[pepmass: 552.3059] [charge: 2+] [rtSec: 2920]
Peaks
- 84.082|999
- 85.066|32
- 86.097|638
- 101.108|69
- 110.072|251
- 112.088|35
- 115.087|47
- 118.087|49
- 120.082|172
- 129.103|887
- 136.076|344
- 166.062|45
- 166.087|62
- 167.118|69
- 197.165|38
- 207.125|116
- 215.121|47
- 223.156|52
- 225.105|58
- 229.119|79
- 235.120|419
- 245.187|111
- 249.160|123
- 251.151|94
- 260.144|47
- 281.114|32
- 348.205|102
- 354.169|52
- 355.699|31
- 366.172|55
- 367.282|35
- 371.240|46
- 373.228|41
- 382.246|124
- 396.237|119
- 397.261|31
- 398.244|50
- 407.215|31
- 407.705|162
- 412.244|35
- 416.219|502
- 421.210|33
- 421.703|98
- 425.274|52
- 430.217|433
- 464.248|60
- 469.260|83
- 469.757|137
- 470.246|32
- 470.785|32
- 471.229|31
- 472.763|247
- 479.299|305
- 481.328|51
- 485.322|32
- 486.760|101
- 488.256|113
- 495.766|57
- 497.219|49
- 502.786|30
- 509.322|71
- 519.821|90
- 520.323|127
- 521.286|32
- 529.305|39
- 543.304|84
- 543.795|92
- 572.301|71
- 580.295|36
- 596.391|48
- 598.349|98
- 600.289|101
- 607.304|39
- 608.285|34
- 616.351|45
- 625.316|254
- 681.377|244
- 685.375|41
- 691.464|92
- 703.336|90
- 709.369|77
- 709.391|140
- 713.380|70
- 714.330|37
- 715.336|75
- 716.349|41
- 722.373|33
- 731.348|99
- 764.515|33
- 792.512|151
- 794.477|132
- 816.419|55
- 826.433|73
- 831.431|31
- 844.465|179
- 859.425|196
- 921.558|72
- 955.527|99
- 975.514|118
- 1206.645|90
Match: KMLDHPHII
Probability: 0.99
Modified residues: none | Elemental formula: C50H82N14O12S | Monoisotopic mass: 1102.5957 Da | Matched intensity: 40% | Backbone bonds with an ion: 8 of 8 | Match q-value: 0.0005 | Species: Homo sapiens | Stretches of unproven order: none
Fragment assignments: {"84.082": "imm(K-NH3)", "86.097": "imm(L/I)", "101.108": "a1+", "110.072": "imm(H)", "245.187": "y2+", "260.144": "b2+", "348.205": "internal PHI", "373.228": "b3+", "382.246": "y3+", "421.210": "b7-H2O++", "421.703": "b7-NH3++", "430.217": "b7++", "470.246": "b4-H2O+", "471.229": "b4-NH3+", "479.299": "y4+", "486.760": "b8++", "488.256": "b4+", "497.219": "internal MLDH", "543.304": "precursor-H2O++", "543.795": "precursor-NH3++", "607.304": "b5-H2O+", "608.285": "b5-NH3+", "625.316": "b5+", "713.380": "y6-H2O+", "722.373": "b6+", "831.431": "a7+", "844.465": "y7+", "859.425": "b7+", "975.514": "y8+"}

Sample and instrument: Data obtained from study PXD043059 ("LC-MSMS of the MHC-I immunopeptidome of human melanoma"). Sample origin: Homo sapiens. Experimental condition: extract: MHC class I immunoprecipitated peptides. There was no protease digestion in this experiment. Spectra were acquired on orbitrap.